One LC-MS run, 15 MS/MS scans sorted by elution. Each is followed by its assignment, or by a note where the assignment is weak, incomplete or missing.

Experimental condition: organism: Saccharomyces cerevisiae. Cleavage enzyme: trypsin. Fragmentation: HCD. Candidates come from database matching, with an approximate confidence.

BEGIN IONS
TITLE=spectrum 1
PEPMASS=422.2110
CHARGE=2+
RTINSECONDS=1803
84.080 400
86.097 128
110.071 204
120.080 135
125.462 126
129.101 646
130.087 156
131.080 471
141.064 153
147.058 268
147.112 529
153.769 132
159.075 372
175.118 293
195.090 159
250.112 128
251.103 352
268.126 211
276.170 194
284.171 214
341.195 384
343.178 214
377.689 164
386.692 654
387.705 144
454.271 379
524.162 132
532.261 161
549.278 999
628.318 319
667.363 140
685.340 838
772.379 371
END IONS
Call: ASGC[+71.0371]LGHK
Confidence: 90%
Other possibilities: none
Peak annotations:
m/z 84.080: imm(K-NH3)
m/z 86.097: imm(L/I)
m/z 110.071: imm(H)
m/z 129.101: y1-H2O
m/z 130.087: y1-NH3
m/z 131.080: a2
m/z 141.064: b2-H2O
m/z 147.112: y1
m/z 159.075: b2
m/z 284.171: y2
m/z 341.195: y3
m/z 343.178: y6^2
m/z 377.689: y7-H2O^2
m/z 386.692: y7^2
m/z 454.271: y4
m/z 628.318: y5
m/z 685.340: y6
m/z 772.379: y7

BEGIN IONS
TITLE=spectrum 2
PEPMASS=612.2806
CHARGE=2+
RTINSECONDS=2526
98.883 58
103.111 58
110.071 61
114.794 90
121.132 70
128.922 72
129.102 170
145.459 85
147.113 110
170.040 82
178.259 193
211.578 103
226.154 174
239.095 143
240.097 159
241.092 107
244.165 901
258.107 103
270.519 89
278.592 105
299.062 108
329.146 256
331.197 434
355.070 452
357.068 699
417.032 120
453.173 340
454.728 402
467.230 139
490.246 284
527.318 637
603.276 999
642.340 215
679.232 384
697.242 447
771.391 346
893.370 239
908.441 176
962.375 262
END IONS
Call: EDAHEDPVSPK
Confidence: 99%
Other possibilities: none
Peak annotations:
m/z 110.071: imm(H)
m/z 129.102: y1-H2O
m/z 147.113: y1
m/z 226.154: y2-H2O
m/z 244.165: y2
m/z 331.197: y3
m/z 453.173: b4
m/z 454.728: y8^2
m/z 490.246: y9^2
m/z 527.318: y5
m/z 603.276: precursor-H2O^2
m/z 642.340: y6
m/z 679.232: b6-H2O
m/z 697.242: b6
m/z 771.391: y7
m/z 893.370: b8
m/z 908.441: y8

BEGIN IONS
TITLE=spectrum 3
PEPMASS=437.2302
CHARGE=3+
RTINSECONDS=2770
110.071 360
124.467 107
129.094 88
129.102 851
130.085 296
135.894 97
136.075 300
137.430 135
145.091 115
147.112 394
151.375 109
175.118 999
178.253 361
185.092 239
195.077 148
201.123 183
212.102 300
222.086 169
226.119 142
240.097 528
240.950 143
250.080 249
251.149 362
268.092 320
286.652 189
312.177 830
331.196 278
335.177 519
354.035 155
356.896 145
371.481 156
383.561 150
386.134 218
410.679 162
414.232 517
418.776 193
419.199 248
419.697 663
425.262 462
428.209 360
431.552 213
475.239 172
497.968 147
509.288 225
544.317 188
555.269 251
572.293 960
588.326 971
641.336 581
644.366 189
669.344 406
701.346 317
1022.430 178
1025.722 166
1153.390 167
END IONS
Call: RPSVSNPPYHR
Confidence: 99%
Other possibilities: none
Peak annotations:
m/z 110.071: imm(H)
m/z 136.075: imm(Y)
m/z 175.118: y1
m/z 286.652: y4^2
m/z 312.177: y2
m/z 335.177: y5^2
m/z 431.552: precursor-NH3^3
m/z 475.239: y3
m/z 555.269: y4-NH3
m/z 572.293: y4
m/z 641.336: b6
m/z 669.344: y5

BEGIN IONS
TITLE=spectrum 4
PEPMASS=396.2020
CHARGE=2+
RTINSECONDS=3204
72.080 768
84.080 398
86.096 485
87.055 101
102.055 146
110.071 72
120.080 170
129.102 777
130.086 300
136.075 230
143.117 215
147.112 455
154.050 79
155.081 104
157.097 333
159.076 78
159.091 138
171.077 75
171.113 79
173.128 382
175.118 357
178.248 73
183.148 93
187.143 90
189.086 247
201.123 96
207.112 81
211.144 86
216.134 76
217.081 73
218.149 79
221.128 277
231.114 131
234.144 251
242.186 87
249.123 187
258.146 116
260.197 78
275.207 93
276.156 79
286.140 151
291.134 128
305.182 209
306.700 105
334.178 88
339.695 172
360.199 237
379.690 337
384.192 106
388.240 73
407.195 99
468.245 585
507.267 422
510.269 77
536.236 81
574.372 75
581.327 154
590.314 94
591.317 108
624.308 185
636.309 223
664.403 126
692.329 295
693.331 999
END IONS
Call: VGVEMEK
Confidence: 99%
Other possibilities: none
Peak annotations:
m/z 72.080: imm(V)
m/z 84.080: imm(K-NH3)
m/z 102.055: imm(E)
m/z 129.102: a2
m/z 130.086: y1-NH3
m/z 147.112: y1
m/z 157.097: b2
m/z 258.146: y2-H2O
m/z 276.156: y2
m/z 286.140: int(GVE)
m/z 407.195: y3
m/z 536.236: y4
m/z 692.329: y6

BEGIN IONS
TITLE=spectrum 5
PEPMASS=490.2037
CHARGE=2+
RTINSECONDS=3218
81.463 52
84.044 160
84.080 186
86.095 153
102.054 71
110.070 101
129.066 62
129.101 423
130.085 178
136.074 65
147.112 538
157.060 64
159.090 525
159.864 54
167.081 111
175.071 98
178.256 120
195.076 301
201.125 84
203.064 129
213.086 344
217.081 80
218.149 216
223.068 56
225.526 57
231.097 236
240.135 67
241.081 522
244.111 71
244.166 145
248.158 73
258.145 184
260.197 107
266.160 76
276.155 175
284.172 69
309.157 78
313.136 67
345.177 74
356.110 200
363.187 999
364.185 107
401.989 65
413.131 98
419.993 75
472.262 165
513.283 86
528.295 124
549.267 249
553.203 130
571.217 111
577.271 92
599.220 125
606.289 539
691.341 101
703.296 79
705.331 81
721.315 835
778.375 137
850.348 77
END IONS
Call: EEDGWSEK
Confidence: 99%
Other possibilities: none
Peak annotations:
m/z 84.044: imm(E-H2O)
m/z 84.080: imm(K-NH3)
m/z 102.054: a1
m/z 129.101: y1-H2O
m/z 130.085: y1-NH3
m/z 147.112: y1
m/z 159.090: imm(W)
m/z 217.081: int(SE)
m/z 231.097: a2
m/z 241.081: b2-H2O
m/z 258.145: y2-H2O
m/z 276.155: y2
m/z 345.177: y3-H2O
m/z 356.110: b3-H2O
m/z 363.187: y3
m/z 413.131: b4-H2O
m/z 549.267: y4
m/z 606.289: y5
m/z 703.296: y6-H2O
m/z 721.315: y6
m/z 850.348: y7

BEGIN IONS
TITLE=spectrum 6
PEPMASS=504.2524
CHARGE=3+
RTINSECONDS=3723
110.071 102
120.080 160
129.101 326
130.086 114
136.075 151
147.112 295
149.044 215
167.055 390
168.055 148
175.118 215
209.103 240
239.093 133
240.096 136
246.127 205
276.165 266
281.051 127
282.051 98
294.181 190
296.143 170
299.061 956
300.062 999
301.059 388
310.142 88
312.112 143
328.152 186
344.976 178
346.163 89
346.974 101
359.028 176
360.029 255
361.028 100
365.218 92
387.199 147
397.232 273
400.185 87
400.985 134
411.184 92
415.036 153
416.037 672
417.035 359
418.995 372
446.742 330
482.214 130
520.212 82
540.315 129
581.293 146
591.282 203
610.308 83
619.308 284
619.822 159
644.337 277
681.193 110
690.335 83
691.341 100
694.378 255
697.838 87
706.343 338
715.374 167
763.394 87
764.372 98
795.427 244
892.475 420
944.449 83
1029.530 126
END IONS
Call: VC[+71.0371]HAHPTLSEAFK
Confidence: 90%
Other possibilities: none
Peak annotations:
m/z 110.071: imm(H)
m/z 120.080: imm(F)
m/z 129.101: y1-H2O
m/z 130.086: y1-NH3
m/z 147.112: y1
m/z 246.127: a2
m/z 294.181: y2
m/z 310.142: b5^2
m/z 346.163: int(HAH)
m/z 365.218: y3
m/z 400.185: b7-H2O^2
m/z 411.184: b3
m/z 446.742: y8^2
m/z 482.214: b4
m/z 520.212: int(C[+71.0371]HAH)
m/z 581.293: y5
m/z 610.308: y11-H2O^2
m/z 694.378: y6
m/z 697.838: y12-NH3^2
m/z 706.343: y12^2
m/z 795.427: y7
m/z 892.475: y8
m/z 1029.530: y9

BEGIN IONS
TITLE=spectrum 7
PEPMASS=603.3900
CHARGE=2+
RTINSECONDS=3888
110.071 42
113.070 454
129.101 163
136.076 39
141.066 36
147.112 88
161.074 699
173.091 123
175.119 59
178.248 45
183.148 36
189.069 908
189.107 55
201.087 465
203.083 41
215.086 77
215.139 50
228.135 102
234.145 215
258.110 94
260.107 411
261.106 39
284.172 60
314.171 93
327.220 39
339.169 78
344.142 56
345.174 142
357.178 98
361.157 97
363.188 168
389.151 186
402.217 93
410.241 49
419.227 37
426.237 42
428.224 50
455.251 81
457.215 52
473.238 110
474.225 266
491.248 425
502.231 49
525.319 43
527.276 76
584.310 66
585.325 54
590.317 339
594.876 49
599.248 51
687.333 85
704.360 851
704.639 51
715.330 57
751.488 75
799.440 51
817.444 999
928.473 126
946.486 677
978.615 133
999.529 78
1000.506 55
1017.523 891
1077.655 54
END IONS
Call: KVVQLILQHK
Confidence: 90%
Other possibilities: none
Peak annotations:
m/z 110.071: imm(H)
m/z 129.101: y1-H2O
m/z 147.112: y1
m/z 284.172: y2
m/z 525.319: y4
m/z 594.876: precursor-NH3^2
m/z 751.488: y6
m/z 978.615: y8

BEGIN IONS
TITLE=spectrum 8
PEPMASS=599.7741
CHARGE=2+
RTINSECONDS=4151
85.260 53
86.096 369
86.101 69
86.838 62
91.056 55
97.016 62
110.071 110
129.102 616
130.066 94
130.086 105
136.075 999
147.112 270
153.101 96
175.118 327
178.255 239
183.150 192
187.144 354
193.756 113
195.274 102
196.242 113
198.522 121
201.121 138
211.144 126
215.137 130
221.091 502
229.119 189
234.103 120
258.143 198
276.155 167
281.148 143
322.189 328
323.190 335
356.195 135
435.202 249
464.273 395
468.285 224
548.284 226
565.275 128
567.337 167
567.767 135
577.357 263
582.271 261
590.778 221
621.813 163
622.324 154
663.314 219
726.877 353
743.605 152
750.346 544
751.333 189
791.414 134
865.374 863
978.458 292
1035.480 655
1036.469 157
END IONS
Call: YGLDSDLNC[+71.0371]K
Confidence: 90%
Other possibilities: none
Peak annotations:
m/z 86.096: imm(L/I)
m/z 129.102: y1-H2O
m/z 130.086: y1-NH3
m/z 136.075: imm(Y)
m/z 147.112: y1
m/z 221.091: b2
m/z 229.119: int(LD)
m/z 435.202: y3
m/z 548.284: y4
m/z 663.314: y5
m/z 750.346: y6
m/z 865.374: y7
m/z 978.458: y8
m/z 1035.480: y9

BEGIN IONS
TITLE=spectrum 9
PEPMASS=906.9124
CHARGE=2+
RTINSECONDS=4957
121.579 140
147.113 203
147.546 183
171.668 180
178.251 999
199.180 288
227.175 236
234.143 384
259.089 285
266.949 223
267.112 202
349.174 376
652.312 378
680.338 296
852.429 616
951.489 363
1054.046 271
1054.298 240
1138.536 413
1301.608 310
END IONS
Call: EEMTQNEVSITC[+71.0371]MVK
Confidence: 90%
Other possibilities: none
Peak annotations:
m/z 147.113: y1
m/z 259.089: b2
m/z 652.312: y5
m/z 852.429: y7
m/z 951.489: y8

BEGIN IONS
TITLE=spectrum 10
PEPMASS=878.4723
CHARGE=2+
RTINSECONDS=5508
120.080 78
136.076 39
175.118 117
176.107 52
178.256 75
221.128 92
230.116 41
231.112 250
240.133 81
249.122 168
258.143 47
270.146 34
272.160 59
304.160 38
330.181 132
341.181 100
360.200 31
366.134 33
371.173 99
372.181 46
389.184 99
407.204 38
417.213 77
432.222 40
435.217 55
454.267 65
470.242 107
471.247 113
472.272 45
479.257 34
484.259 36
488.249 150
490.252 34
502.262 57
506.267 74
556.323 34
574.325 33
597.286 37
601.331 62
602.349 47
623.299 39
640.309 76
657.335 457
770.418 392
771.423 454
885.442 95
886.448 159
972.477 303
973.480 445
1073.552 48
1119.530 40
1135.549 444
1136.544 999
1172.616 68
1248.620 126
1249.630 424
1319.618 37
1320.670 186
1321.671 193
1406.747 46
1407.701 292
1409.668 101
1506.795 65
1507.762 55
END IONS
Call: SLADLTAVDVPTRQNR
Confidence: 90%
Other possibilities: none
Peak annotations:
m/z 175.118: y1
m/z 272.160: b3
m/z 484.259: y8-H2O^2
m/z 657.335: y5-NH3
m/z 771.423: b8
m/z 886.448: b9

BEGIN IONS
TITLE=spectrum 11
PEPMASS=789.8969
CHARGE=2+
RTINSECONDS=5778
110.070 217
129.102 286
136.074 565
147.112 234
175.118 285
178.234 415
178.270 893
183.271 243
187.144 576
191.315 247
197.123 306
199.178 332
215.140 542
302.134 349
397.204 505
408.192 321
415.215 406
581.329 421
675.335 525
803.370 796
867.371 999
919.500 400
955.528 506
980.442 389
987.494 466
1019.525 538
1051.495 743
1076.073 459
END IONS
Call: EATILALGAMAEGGM[Oxidation]K
Confidence: 80%
Other possibilities: EATILALGAM[Oxidation]AEGGMK (5%)
The peaks do not settle the modification site.
Peak annotations for the leading candidate:
m/z 129.102: y1-H2O
m/z 147.112: y1
m/z 302.134: b3
m/z 397.204: b4-H2O
m/z 408.192: y4
m/z 415.215: b4
m/z 581.329: b6-H2O
m/z 803.370: y9-CH4SO
m/z 867.371: y9
m/z 980.442: y10
m/z 987.494: y11-CH4SO
m/z 1051.495: y11

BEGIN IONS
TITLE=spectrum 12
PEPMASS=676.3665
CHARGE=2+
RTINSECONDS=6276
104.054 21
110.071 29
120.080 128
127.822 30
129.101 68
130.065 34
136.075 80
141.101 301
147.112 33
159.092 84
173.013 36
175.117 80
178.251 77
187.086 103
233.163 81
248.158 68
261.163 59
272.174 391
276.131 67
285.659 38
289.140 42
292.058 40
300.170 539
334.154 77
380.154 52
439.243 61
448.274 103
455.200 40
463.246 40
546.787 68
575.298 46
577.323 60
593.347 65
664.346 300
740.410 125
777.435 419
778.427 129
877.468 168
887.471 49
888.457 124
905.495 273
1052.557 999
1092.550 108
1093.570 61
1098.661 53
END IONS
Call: LWFQLSESLTK
Confidence: 99%
Other possibilities: none
Peak annotations:
m/z 120.080: imm(F)
m/z 129.101: y1-H2O
m/z 147.112: y1
m/z 159.092: imm(W)
m/z 248.158: y2
m/z 272.174: a2
m/z 300.170: b2
m/z 334.154: int(WF)
m/z 448.274: y4
m/z 575.298: b4
m/z 577.323: y5
m/z 664.346: y6
m/z 777.435: y7
m/z 887.471: y8-H2O
m/z 888.457: y8-NH3
m/z 905.495: y8
m/z 1052.557: y9

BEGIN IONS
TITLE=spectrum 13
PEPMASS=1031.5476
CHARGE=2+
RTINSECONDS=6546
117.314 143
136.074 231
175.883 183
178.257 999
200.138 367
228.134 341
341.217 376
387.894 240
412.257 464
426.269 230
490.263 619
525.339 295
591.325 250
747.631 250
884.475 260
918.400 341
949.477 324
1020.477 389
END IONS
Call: NILALYLQLAQDDTPM[Oxidation]VK
Confidence: 90%
Other possibilities: none
Peak annotations:
m/z 136.074: imm(Y)
m/z 200.138: a2
m/z 228.134: b2
m/z 341.217: b3
m/z 412.257: b4
m/z 426.269: y4-CH4SO
m/z 490.263: y4
m/z 525.339: b5
m/z 591.325: y5
m/z 1020.477: y9

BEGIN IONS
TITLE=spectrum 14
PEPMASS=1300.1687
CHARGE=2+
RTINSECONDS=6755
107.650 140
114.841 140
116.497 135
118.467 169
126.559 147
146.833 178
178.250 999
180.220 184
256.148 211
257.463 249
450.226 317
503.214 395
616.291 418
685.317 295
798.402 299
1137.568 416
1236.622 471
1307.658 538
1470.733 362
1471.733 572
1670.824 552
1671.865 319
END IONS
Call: SIPFEELISLYAVSDVC[+71.0371]LVSSTR
Confidence: 90%
Other possibilities: none
Peak annotations:
m/z 450.226: y4
m/z 503.214: int(PFEE)
m/z 685.317: b6-H2O
m/z 798.402: b7-H2O
m/z 1137.568: y10
m/z 1236.622: y11
m/z 1307.658: y12
m/z 1470.733: y13
m/z 1471.733: y13 13C
m/z 1670.824: y15

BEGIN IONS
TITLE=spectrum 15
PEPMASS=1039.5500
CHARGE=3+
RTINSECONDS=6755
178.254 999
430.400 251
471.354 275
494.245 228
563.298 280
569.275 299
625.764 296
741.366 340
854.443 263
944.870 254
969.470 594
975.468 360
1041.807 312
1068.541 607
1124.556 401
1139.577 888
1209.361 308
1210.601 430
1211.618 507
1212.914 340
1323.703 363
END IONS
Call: VLHTPNIAYDLLSLNELAAVDITAC[+71.0371]FTK
Confidence: 90%
Other possibilities: none
Peak annotations:
m/z 569.275: y4
m/z 741.366: y6
m/z 854.443: y7
m/z 969.470: y8
m/z 1068.541: y9
m/z 1139.577: y10
m/z 1210.601: y11
m/z 1323.703: y12